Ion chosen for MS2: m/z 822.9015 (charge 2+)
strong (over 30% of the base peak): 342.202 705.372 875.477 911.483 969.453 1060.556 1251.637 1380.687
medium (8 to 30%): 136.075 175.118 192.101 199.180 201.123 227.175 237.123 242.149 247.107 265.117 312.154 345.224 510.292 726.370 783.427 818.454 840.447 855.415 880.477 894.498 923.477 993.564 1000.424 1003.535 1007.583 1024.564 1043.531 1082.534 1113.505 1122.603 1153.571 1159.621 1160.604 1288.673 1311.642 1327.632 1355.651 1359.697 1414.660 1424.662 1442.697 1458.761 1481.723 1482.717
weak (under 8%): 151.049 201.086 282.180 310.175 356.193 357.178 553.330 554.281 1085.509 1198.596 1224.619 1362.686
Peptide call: YTEEELNVLLESLA with a sodium ion in place of a proton (+21.982 Da); the site is not settled
Conf.: 0.90
From protein: 33 kDa chaperonin (hslO, P64400); Location: 280-293; Organism: Staphylococcus aureus; Neutral mass: 1643.788 Da
Interpreted peaks: 554.281 [y_5]; 880.477 [y_8 +NVL]; 993.564 [y_9 +L]; 1122.603 [y_10 +E]; 1251.637 [y_11 +E]; 1380.687 [y_12 +E]; 1481.723 [y_13 +T]; 265.117 [b_2 +YT]; 1355.651 [b_11]; 1362.686 [y_12-H2O]; 247.107 [b_2-H2O]; 1424.662 [b_12-H2O]; 237.123 [a_2]; 1327.632 [a_11]; 357.178 [int. ELN]; 136.075 [imm(Y)]; 1482.717 [y_13 isotope]

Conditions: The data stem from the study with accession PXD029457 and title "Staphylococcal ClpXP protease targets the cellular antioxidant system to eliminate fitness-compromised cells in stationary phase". Sample origin: Staphylococcus aureus. The study asks how Staphylococcus aureus maintains population fitness in stationary phase after growth with excess glucose, proposing that acetate-induced protein damage triggers ClpXP-dependent cell death by degrading antioxidant capacity. Proteomes of a clpP mutant and wild type were compared in stationary phase, with three biological replicates per group. Protease: trypsin. Instrument used: Orbitrap Fusion Lumos.